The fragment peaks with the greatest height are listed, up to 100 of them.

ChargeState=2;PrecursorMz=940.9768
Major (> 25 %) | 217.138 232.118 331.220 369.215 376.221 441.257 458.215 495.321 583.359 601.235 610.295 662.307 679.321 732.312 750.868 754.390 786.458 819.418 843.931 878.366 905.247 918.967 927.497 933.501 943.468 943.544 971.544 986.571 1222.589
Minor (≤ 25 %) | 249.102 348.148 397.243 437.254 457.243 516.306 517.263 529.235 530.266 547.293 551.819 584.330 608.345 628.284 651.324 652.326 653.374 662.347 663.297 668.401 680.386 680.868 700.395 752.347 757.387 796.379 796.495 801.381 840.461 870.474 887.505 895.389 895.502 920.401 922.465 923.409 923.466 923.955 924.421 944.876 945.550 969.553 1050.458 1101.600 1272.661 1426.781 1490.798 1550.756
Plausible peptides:
1. MIEFASTDVINLTDRR (very strong)
Modified residues: none | Chemical formula: C80H133N23O27S | Matched intensity: 22% | Neutral mass: 1879.939 Da | Stretches of unproven order: M1-E3, A5-S6, I10-L12, T13-D14
Peak identities: {"a2+": 217.14, "y2+": 331.22, "y4-NH3+": 530.27, "y4+": 547.29, "b6+": 679.32, "y12++": 680.87, "y13++": 754.39, "y6-NH3+": 757.39, "y7-NH3+": 870.47, "y7+": 887.51, "b8+": 895.39, "y8-NH3+": 969.55, "y8+": 986.57, "y9+": 1101.60, "y11-NH3+": 1272.66, "b14+": 1550.76}

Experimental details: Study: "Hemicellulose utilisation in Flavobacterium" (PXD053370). The biological source of the sample is Flavobacterium sp. F52. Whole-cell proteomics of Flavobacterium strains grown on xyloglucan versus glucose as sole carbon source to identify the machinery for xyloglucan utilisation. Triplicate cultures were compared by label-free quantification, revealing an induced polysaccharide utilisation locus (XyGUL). The protease used was trypsin. Note that the instrument was Orbitrap Fusion.